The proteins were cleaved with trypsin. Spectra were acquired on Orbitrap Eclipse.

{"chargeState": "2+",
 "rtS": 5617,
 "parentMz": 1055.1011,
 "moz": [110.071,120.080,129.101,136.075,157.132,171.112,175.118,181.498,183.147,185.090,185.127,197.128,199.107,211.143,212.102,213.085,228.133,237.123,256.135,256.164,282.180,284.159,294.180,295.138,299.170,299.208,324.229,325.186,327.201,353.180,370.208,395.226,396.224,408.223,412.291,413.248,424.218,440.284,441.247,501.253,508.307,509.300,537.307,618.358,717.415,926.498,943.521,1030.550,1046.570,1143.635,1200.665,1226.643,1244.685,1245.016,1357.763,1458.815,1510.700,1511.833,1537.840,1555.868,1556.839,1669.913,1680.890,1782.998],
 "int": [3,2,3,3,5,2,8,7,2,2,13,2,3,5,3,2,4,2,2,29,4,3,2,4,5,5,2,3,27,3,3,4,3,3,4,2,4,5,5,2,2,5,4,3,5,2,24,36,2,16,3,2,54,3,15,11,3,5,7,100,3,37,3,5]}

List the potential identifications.
ALAAINPTITISPEVTAGLTR
Est. probability: 99%

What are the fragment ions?
y1 (175.118) | y6 (618.358) | y7 (717.415) | y9 (943.521) | y10 (1030.550) | y11 (1143.635) | y12 (1244.685) | y13 (1357.763) | y14 (1458.815) | y15 (1555.868) | y16 (1669.913) | y17 (1782.998) | b2 (185.127) | b3 (256.164) | b4 (327.201) | b5 (440.284) | y9-NH3 (926.498) | y15-H2O (1537.840) | b6-NH3 (537.307) | a2 (157.132) | a4 (299.208) | a5 (412.291) | p-NH3^2+ (1046.570) | int. GL (171.112) | int. SP (185.090) | int. PT (199.107) | int. NP (212.102) | int. IN (228.133) | int. AIN (299.170) | int. INP (325.186) | int. AAIN (370.208) | int. AINP (396.224)

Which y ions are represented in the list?
y1, y6, y7, y9, y10, y11, y12, y13, y14, y15, y16 and y17.

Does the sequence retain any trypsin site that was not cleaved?
Count: 0.

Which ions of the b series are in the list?
b2, b3, b4 and b5.